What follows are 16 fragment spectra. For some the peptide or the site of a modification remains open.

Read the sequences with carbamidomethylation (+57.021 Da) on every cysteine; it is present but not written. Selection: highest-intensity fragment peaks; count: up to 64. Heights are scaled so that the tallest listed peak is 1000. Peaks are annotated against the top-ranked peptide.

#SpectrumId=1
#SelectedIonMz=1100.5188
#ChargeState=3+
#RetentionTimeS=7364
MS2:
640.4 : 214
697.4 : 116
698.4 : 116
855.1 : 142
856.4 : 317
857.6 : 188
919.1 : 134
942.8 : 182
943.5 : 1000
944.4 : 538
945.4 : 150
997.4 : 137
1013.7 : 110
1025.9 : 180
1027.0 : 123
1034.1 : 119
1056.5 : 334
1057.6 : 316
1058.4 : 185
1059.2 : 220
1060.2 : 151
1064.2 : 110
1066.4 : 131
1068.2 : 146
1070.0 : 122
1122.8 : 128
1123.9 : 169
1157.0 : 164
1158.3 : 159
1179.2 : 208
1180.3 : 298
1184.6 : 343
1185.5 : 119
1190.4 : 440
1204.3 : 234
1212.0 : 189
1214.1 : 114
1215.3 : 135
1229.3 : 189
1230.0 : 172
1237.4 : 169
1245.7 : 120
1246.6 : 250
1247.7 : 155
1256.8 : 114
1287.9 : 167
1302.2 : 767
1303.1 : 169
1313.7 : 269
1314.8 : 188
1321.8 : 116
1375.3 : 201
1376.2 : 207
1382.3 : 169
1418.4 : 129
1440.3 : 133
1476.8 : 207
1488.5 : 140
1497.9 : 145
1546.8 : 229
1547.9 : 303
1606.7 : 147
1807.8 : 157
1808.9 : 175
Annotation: y6 640.4; y8 +SE 856.4; y9 +S 943.5; y10 +L 1056.5; y11 +Q 1184.6; y12 +E 1313.7; y13 +Y 1476.8; y16 +SDE 1807.8; y24(2+) 1375.3; y27(2+) +VDE 1546.8; b6 698.4; b12(2+) 697.4; b19(2+) 1122.8; b20(2+) +L 1179.2; b23-H2O(2+) 1321.8; y8 M+1 857.6; y9 M+1 944.4; y11 M+1 1185.5; y12 M+1 1314.8; y16 M+1 1808.9
Candidate sequences:
1) AK(+8.01)VDEFPLCGHMVSDEYEQLSSEALEAAR(+10.01), 90%

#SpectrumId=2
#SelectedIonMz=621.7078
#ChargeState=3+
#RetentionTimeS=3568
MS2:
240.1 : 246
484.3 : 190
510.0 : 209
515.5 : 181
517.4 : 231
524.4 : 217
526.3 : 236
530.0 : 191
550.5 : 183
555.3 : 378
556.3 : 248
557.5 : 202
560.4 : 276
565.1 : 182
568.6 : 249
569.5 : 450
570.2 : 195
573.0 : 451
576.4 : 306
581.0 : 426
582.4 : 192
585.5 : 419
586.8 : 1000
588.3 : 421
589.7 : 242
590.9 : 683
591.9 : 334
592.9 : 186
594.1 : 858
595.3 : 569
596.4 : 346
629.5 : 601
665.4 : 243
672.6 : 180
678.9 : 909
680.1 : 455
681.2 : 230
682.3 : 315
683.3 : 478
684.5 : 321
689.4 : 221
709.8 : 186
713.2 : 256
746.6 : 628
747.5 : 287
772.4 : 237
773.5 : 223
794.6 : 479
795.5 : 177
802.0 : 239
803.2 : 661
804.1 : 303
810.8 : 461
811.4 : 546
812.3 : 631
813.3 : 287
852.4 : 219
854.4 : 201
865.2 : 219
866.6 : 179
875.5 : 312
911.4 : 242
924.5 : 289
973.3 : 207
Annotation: y4 484.3; y5 +A 555.3; y6 +Q 683.3; y7 +E 812.3; y8 +V 911.4; y9(2+) +K(+8.01) 524.4; y10(2+) +L 581.0; y11(2+) +P 629.5; y12(2+) +V 678.9; b10(2+) 526.3; b11(2+) +E 590.9; y6-H2O 665.4; b3-H2O 240.1; b10-H2O(2+) 517.4; y7 M+1 813.3
Candidate sequences:
1) GTVIK(+8.01)VPLK(+8.01)VEQANNAR(+10.01), 99%

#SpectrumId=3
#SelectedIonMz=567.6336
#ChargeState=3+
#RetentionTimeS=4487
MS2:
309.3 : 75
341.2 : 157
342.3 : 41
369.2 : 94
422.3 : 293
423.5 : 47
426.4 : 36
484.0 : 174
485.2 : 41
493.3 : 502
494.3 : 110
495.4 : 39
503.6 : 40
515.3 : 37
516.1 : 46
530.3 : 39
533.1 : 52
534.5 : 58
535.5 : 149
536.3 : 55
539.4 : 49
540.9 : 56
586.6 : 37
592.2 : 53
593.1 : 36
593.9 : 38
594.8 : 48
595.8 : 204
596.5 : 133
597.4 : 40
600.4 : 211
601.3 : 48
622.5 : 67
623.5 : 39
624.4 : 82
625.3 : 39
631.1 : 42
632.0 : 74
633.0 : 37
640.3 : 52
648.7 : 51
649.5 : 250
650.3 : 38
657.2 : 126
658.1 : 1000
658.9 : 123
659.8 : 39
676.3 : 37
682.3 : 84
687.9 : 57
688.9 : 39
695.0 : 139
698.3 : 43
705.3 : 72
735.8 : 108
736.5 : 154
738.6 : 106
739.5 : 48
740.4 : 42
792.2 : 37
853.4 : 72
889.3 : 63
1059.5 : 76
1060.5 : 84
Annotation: y2 +QR(+6.02) 309.3; y3 +L 422.3; y4 +A 493.3; y5 +M 624.4; y6 +N 738.6; y7 +D 853.4; y10(2+) +LTK(+4.03) 600.4; y11(2+) +D 658.1; y13(2+) +GV 735.8; b10(2+) 539.4; b4-H2O 369.2; b10-H2O 1059.5; b10-NH3 1060.5; b11-H2O(2+) 595.8; y3 M+1 423.5; y4 M+1 494.3; y5 M+1 625.3; y6 M+1 739.5
Candidate sequences:
1) ETGVDLTK(+4.03)DNMALQR(+6.02), 99%

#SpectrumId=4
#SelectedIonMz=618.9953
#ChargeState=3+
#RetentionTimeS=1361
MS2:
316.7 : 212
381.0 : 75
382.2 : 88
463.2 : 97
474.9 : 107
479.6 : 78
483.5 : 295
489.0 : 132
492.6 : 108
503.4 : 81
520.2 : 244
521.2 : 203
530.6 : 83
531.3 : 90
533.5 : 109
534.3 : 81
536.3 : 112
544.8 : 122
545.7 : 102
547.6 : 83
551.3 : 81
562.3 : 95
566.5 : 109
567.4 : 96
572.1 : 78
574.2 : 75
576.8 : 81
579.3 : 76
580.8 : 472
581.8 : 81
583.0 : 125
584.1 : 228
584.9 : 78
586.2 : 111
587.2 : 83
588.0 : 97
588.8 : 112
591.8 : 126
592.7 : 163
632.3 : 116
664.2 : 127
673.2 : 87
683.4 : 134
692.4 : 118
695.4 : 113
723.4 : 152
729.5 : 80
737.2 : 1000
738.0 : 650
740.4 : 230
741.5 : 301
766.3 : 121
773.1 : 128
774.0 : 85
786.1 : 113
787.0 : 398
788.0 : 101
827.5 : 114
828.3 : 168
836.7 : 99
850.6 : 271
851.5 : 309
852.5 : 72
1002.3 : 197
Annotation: y3 +VQK(+8.01) 382.2; y6 +PSE 695.4; y7 +A 766.3; b5 632.3; b5(2+) 316.7; b6(2+) +E 381.0; b8(2+) +NT 489.0; b10(2+) +IA 580.8; b13(2+) +PSE 737.2; b14(2+) +V 787.0; b8-H2O(2+) 479.6
Candidate sequences:
1) R(+10.01)R(+10.01)PSDENTIAPSEVQK(+8.01), 99%

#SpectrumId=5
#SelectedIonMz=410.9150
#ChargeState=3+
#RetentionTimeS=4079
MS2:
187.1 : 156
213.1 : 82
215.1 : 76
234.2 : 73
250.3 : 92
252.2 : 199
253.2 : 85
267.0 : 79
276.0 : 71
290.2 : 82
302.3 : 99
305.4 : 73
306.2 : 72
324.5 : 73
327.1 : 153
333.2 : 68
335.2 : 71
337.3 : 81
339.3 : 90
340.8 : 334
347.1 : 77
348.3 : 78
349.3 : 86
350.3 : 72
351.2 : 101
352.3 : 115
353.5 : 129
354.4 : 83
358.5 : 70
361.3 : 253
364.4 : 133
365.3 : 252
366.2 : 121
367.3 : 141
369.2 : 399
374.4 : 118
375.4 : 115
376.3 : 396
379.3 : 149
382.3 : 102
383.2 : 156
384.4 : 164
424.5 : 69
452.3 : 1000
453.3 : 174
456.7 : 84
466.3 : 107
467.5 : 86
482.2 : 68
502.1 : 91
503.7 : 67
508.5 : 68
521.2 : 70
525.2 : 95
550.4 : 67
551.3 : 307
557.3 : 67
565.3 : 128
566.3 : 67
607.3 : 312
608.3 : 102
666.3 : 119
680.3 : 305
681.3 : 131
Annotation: y2 +PK(+8.01) 252.2; y3 +L 365.3; y4 +S 452.3; y5 +V 551.3; y6 +D 666.3; y7(2+) +V 383.2; b3 +LK(+8.01)T 351.2; b4 +D 466.3; b5 +V 565.3; b6 +D 680.3; b6(2+) 340.8; y3-NH3 348.3; b3-H2O 333.2; y4 M+1 453.3; b6 M+1 681.3
Candidate sequences:
1) LK(+8.01)TDVDVSLPK(+8.01), 99%

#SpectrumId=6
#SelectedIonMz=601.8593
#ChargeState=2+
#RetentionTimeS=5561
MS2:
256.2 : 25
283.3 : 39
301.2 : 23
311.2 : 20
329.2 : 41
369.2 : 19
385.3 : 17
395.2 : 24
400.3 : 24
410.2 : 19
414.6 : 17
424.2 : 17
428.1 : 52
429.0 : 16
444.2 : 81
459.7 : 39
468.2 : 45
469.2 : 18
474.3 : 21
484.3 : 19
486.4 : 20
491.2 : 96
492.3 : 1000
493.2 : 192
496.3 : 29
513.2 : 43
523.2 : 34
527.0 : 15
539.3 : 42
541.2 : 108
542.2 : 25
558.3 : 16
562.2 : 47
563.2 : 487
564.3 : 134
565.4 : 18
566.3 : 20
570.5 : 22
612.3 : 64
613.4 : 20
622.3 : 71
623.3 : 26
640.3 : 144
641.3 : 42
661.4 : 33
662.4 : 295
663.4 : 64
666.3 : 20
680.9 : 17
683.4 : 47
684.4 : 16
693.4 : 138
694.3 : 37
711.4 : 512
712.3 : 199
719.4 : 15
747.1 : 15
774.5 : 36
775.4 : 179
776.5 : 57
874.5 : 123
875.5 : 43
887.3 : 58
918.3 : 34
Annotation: y3 +PLR(+10.01) 395.2; y4 +P 492.3; y5 +A 563.2; y6 +V 662.4; y7 +L 775.4; y8 +V 874.5; b4 329.2; b5 +V 428.1; b6 +L 541.2; b7 +V 640.3; b8 +A 711.4; y4-H2O 474.3; b6-H2O 523.2; b7-H2O 622.3; b8-H2O 693.4; a6 513.2; a7 612.3; a8 683.4; b5 M+1 429.0; y4 M+1 493.2; b6 M+1 542.2; y5 M+1 564.3; b7-H2O M+1 623.3; b7 M+1 641.3; y6 M+1 663.4; b8-H2O M+1 694.3; b8 M+1 712.3; y7 M+1 776.5; y8 M+1 875.5
Candidate sequences:
1) GDGVVLVAPPLR(+10.01), 99%

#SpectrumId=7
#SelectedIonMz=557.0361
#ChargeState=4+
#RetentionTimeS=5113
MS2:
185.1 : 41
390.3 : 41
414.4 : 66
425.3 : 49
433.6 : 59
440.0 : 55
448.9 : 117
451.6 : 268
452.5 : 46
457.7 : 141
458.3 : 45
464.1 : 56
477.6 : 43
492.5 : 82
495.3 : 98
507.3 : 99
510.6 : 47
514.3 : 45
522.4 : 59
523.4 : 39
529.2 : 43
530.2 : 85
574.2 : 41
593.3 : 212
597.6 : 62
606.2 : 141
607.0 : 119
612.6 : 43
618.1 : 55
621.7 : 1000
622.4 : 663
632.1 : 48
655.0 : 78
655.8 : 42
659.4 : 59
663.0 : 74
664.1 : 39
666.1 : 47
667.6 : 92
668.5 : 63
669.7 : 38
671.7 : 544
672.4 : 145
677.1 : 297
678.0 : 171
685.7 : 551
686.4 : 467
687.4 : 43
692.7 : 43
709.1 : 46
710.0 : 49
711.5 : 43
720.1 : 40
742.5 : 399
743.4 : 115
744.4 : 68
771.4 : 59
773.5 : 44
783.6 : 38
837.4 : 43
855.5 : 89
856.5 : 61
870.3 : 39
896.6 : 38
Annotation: y10(2+) 507.3; y13(2+) +GGD 621.7; y14(2+) +Q 685.7; y14(3+) 457.7; y15(3+) +I 495.3; b7 855.5; b8(2+) +Q 492.5; y14-H2O(2+) 677.1; y12(2+) or b5-H2O 593.3; y19(3+) or b12-H2O(2+) 671.7; b6 or y15(2+) 742.5; b7 M+1 856.5
Candidate sequences:
1) VIK(+8.01)DFMIQGGDFTR(+10.01)GDGTGGK(+8.01), 85%
2) something else, 15%

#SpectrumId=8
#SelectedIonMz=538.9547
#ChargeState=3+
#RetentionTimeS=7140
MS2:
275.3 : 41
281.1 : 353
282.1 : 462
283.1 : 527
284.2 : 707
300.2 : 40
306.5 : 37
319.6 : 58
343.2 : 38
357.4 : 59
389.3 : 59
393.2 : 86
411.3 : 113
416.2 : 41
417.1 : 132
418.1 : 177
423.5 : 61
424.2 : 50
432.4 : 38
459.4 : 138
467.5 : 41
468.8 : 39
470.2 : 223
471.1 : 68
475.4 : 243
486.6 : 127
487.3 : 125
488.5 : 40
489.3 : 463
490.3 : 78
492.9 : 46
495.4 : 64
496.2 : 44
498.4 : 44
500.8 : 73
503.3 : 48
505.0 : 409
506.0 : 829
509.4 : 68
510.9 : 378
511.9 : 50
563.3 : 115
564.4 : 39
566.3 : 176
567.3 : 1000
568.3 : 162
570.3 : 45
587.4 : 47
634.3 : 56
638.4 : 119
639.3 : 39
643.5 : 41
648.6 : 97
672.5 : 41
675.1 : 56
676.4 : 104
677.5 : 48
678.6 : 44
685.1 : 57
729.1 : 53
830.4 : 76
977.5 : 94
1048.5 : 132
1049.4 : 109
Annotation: y3 +TAR(+10.01) 357.4; y4 +L 470.2; y5 +P 567.3; y5(2+) 284.2; y6 +A 638.4; y7(2+) +F 393.2; b5 676.4; b7 +PG 830.4; b8 +F 977.5; b8(2+) 489.3; b9 +A 1048.5; y4 M+1 471.1; y5 M+1 568.3; y6 M+1 639.3; b5 M+1 677.5; b9 M+1 1049.4
Candidate sequences:
1) LHFFMPGFAPLTAR(+10.01), 70%
2) something else, 30%

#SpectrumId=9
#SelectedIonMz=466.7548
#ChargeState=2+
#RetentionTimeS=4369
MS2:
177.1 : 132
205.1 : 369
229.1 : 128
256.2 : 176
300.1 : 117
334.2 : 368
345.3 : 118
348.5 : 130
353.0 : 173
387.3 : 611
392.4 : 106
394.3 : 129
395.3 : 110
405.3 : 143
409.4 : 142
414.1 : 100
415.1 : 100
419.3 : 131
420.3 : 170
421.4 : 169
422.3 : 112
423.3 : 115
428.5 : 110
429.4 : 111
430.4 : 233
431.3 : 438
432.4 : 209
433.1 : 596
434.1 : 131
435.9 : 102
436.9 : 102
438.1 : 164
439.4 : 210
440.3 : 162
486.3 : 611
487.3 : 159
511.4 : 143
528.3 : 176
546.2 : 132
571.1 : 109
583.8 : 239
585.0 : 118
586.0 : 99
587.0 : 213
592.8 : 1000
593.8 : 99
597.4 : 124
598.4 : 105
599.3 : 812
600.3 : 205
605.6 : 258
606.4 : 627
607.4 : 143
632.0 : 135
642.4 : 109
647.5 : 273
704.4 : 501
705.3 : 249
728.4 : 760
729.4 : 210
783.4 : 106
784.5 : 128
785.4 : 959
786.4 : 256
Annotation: y2 +TK(+8.01) 256.2; y3 +M 387.3; y4 +V 486.3; y5 +L 599.3; y5(2+) 300.1; y6 +E 728.4; y7 +G 785.4; b2 +FG 205.1; b3 +E 334.2; b5 +LV 546.2; b5-H2O 528.3; a2 177.1; y4 M+1 487.3; y5 M+1 600.3; y6 M+1 729.4; y7 M+1 786.4
Candidate sequences:
1) FGELVMTK(+8.01), 99%

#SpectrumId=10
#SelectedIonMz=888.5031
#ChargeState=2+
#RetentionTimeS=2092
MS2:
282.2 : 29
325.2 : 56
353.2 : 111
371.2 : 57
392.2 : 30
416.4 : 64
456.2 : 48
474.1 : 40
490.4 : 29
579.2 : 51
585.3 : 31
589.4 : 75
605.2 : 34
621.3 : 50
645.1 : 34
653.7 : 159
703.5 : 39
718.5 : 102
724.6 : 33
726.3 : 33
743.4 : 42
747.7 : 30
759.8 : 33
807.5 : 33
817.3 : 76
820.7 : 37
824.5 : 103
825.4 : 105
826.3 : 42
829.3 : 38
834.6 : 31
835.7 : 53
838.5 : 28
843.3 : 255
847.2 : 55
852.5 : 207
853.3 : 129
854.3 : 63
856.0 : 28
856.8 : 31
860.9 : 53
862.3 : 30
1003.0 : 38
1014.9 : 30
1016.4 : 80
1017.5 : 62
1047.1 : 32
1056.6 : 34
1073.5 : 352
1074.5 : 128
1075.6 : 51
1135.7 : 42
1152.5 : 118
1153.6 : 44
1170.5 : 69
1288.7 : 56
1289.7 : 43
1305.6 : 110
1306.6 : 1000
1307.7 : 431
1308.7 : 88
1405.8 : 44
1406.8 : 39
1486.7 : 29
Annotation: y4 490.4; y5 +V 589.4; y6 +E 718.5; y9 +PEE 1073.5; y11 +PK(+8.01) 1306.6; y11(2+) 653.7; y12 +V 1405.8; y14(2+) +QI 824.5; b3 +EQI 371.2; y9-NH3 1056.6; y11-H2O 1288.7; b3-H2O 353.2; b10-NH3 1170.5; y9 M+1 1074.5; y11 M+1 1307.7; y12 M+1 1406.8
Candidate sequences:
1) EQIVPK(+8.01)PEEEVAQK(+8.01)K(+8.01), 99%

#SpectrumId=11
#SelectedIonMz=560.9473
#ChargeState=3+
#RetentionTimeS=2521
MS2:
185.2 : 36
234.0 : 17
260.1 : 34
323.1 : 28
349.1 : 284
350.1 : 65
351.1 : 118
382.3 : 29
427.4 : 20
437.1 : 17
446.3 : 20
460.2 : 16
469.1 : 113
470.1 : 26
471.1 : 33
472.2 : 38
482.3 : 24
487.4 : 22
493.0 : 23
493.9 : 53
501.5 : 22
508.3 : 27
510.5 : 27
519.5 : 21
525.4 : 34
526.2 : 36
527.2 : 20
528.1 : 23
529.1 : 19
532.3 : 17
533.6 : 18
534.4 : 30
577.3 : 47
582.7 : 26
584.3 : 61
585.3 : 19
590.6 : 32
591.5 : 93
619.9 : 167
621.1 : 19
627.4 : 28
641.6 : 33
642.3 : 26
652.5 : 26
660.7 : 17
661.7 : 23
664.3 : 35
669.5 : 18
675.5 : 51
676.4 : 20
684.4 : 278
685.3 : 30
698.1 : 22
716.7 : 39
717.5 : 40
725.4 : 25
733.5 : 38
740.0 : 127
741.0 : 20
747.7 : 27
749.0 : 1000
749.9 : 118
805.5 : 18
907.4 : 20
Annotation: y5 627.4; y9(2+) 584.3; y10(2+) +A 619.9; y11(2+) or b12(2+) 684.4; b13-H2O(2+) or y12-H2O(2+) 740.0; y12(2+) or b13(2+) 749.0
Candidate sequences:
1) ALEEAM(+15.99)EQK(+8.01)AELER(+10.01), 99%

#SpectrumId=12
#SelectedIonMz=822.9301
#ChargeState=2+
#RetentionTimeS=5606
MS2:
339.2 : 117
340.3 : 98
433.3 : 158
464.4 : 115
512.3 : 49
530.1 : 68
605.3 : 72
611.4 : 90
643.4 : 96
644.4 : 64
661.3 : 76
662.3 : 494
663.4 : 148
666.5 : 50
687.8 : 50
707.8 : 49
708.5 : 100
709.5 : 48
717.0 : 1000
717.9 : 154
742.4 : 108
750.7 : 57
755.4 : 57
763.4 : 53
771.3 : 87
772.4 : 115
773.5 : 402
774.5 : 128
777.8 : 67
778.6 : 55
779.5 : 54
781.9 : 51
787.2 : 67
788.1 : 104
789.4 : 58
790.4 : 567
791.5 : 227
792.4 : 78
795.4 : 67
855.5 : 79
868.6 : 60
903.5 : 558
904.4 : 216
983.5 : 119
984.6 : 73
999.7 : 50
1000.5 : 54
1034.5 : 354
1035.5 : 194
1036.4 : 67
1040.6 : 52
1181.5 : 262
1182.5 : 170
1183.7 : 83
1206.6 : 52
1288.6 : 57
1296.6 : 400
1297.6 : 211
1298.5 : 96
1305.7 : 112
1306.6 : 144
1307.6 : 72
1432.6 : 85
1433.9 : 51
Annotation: y3 +FTR(+10.01) 433.3; y5 +GD 605.3; y6 +G 662.3; y7 +Q 790.4; y8 +I 903.5; y9 +M 1034.5; y10 +F 1181.5; y11 +D 1296.6; y12 +K(+8.01) 1432.6; y12(2+) 717.0; y13(2+) +I 773.5; b4 464.4; b5 +F 611.4; b6 +M 742.4; b7 +I 855.5; b8 +Q 983.5; b9 +G 1040.6; y7-H2O 772.4; y6 M+1 663.4; y7 M+1 791.5; y8 M+1 904.4; b8 M+1 984.6; y9 M+1 1035.5; y10 M+1 1182.5; y11 M+1 1297.6
Candidate sequences:
1) VIK(+8.01)DFMIQGGDFTR(+10.01), 99%

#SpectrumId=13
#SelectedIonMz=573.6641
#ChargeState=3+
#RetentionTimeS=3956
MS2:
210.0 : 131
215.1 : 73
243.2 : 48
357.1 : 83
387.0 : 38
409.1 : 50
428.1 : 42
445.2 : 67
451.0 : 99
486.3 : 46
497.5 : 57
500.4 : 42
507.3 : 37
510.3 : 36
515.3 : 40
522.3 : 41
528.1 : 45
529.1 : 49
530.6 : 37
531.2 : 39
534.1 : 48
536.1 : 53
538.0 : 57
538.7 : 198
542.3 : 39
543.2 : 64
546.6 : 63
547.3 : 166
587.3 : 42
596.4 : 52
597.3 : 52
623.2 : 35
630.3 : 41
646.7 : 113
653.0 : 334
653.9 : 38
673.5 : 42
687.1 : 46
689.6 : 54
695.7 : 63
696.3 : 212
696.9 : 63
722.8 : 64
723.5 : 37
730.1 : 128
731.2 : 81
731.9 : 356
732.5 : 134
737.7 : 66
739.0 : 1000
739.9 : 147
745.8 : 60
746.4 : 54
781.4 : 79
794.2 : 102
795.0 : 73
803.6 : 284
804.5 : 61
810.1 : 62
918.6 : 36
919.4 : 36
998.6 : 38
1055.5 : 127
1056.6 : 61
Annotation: y4 445.2; y6 +DI 673.5; y8(2+) +EV 451.0; y9 +P 998.6; y10 +G 1055.5; y11(2+) +K(+8.01) 596.4; y12(2+) +L 653.0; y14(2+) +GD 739.0; y15(2+) +E 803.6; b2 +LE 243.2; y14-H2O(2+) 730.1; b5-H2O 510.3; a2 215.1; y10 M+1 1056.6
Candidate sequences:
1) LEGDLK(+8.01)GPEVDIK(+8.01)GPK(+8.01), 99%

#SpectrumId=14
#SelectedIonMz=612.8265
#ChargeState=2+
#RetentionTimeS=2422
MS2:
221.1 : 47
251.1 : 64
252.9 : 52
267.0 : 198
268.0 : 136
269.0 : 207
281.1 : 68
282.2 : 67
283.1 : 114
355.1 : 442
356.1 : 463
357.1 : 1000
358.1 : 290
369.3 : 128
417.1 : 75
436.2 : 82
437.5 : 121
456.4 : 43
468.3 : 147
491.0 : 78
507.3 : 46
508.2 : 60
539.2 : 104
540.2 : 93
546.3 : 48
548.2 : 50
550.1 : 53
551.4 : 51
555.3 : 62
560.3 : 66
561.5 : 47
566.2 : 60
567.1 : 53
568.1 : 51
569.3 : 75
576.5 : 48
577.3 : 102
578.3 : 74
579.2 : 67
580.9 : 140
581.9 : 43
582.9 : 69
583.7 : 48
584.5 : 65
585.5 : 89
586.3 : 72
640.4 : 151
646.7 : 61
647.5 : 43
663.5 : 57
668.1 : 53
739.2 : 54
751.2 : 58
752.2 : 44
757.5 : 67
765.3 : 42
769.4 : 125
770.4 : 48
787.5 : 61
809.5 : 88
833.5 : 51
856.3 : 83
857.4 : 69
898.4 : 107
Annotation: y2 +PR(+10.01) 282.2; y3 +S 369.3; y4 +V 468.3; y5 +A 539.2; y6 +T 640.4; y7 +E 769.4; y8 +E 898.4; b5 456.4; b8 +ETA 757.5; b9 +V 856.3; y7 M+1 770.4
Candidate sequences:
1) LAAAEETAVSPR(+10.01), 99%

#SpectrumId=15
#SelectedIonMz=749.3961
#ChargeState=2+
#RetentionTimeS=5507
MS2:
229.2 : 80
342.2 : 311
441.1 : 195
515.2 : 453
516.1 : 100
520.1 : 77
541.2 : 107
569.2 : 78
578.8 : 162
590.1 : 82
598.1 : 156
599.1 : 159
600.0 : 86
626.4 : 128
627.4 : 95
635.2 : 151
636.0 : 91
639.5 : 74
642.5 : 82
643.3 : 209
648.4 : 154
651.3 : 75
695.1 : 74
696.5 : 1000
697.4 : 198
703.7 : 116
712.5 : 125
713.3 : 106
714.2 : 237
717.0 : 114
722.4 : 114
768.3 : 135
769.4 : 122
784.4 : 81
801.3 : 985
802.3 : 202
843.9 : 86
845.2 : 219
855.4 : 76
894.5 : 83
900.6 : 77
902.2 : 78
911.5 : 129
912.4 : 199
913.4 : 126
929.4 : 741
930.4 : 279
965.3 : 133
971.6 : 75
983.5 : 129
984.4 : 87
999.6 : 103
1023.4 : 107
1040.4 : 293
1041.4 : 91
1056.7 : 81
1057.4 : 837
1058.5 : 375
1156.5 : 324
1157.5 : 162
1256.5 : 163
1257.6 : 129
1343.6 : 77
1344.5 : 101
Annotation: y4 515.2; y5 +Q 643.3; y7 +AS 801.3; y8 +Q 929.4; y9 +Q 1057.4; y10 +V 1156.5; y10(2+) 578.8; b2 +DL 229.2; b3 +L 342.2; b4 +V 441.1; b5 +Q 569.2; b7 +QA 768.3; b8 +S 855.4; b9 +Q 983.5; b11 +CL 1256.5; b12 +S 1343.6; y7-NH3 784.4; y8-NH3 912.4; y9-NH3 1040.4; y9-H2O(2+) 520.1; b9-H2O 965.3; a5 541.2; y4 M+1 516.1; y7 M+1 802.3; y8-NH3 M+1 913.4; y8 M+1 930.4; b9 M+1 984.4; y9-NH3 M+1 1041.4; y9 M+1 1058.5; y10 M+1 1157.5; b11 M+1 1257.6
Candidate sequences:
1) DLLVQQASQCLSK(+8.01), 99%

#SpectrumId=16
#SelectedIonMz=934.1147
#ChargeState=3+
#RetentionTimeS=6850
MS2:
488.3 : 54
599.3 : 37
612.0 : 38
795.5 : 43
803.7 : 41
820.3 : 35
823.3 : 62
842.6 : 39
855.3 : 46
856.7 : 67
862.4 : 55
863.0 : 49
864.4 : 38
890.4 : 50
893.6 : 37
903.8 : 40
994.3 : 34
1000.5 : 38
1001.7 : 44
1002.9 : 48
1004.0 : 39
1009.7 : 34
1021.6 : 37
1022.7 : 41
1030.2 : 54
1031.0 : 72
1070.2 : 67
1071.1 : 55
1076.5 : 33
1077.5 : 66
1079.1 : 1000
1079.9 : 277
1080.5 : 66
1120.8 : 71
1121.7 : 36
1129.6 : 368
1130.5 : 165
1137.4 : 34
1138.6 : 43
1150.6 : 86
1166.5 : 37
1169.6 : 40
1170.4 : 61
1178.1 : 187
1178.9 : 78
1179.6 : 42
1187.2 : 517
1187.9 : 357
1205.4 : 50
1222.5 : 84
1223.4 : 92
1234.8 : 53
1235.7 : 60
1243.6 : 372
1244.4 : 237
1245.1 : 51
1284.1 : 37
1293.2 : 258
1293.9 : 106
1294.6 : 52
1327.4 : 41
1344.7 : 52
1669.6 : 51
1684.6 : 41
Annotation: y4 488.3; y8 1076.5; y13(2+) 842.6; y18(2+) 1079.1; y19(2+) +T 1129.6; y20(2+) +D 1187.2; y21(2+) +I 1243.6; y22(2+) +V 1293.2; b23(2+) 1327.4; y5-NH3 599.3; y20-H2O(2+) 1178.1
Candidate sequences:
1) LTVIDTPGFGDHINNENCWQPIMK with an M+1 precursor, 90%

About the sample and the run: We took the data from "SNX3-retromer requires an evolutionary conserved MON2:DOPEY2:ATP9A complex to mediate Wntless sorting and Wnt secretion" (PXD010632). organism=Homo sapiens. The study identifies interaction partners of the retromer-associated sorting nexin SNX3 in human cells to understand how SNX3-retromer sorts the Wnt chaperone Wntless. GFP, GFP-SNX3 and GFP-SNX12 expressing RPE-1 cells were SILAC-labelled, immunoisolated with GFP traps, pooled and analysed together in one multiplexed LC-MS/MS dataset. Conditions of this sample: strain: RPE-1; material: cell lysate; extract: GFP nanotrap immunoprecipitation; silac channels: GFP (light), GFP-SNX3 (medium), GFP-SNX12 (heavy). Enzymatic digestion was performed using trypsin. Acquired on LTQ Orbitrap Velos with CID. Low-resolution MS/MS; allow 0.5 m/z on fragment masses.